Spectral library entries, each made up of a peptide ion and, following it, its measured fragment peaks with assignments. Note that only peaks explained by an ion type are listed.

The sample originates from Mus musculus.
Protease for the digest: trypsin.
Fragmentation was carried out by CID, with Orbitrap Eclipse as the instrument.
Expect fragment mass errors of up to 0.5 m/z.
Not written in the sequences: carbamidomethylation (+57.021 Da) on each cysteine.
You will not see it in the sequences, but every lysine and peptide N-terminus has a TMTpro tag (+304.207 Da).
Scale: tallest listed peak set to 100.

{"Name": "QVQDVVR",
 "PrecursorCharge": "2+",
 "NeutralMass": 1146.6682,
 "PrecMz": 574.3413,
 "peaks": [[775.37,100,"b4"],[373.25,76,"y3"],[973.53,24,"b6"],[874.34,21,"b5"],[175.11,14,"y1"],[374.30,14,"y3 isotope"],[660.36,13,"b3"],[433.33,13,"b1"],[715.39,12,"y6"],[532.37,9,"b2"],[776.54,9,"b4 isotope"]]}
Certainty: very likely